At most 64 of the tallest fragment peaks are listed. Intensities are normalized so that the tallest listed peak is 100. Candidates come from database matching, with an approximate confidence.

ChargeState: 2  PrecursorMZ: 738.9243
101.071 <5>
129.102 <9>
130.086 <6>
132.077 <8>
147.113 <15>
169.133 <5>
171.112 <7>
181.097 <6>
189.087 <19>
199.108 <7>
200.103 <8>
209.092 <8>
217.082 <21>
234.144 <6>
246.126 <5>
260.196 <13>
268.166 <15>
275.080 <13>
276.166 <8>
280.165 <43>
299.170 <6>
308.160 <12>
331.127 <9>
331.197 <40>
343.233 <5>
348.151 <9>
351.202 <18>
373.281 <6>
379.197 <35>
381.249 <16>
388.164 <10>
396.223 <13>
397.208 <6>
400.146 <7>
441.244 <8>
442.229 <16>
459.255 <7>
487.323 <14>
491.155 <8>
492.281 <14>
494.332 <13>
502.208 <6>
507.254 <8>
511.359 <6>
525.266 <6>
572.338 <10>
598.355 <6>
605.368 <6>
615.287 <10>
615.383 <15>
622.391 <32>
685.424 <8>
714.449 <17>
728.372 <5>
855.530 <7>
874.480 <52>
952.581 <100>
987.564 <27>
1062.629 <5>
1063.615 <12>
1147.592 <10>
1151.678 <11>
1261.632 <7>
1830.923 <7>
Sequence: EPVAQPGLLLQPSK (prob. 99%)
Modified residues: none
Bond coverage: 10 of 13
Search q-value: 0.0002
Matched peaks: y9+ at 952.581; y3+ at 331.197; b4-H2O+ at 379.197; PGLLLQ internal at 622.391; y4-NH3+ at 442.229; PGLL internal at 381.249; PVA internal at 268.166; y1+ at 147.113; PGLLL internal at 494.332; PVAQ internal at 396.223; y10-NH3+ at 1063.615; b3-H2O+ at 308.160; y11+ at 1151.678; y5+ at 572.338; y1-H2O+ at 129.102; b5-H2O+ at 507.254; y6+ at 685.424; b2-H2O+ at 209.092; y4-H2O+ at 441.244; y4+ at 459.255; y8+ at 855.530; a2+ at 199.108; b4+ at 397.208; b5+ at 525.266; VAQ internal at 299.170; y1-NH3+ at 130.086; y2+ at 234.144; y10-H2O+ at 1062.629; immonium Q at 101.071

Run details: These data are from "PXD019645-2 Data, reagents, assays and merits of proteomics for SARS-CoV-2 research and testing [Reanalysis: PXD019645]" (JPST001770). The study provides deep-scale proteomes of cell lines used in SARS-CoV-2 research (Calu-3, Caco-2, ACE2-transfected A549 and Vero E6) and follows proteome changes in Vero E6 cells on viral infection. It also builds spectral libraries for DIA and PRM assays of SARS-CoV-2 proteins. Digestion protease: trypsin. Instrument: Orbitrap Fusion Lumos.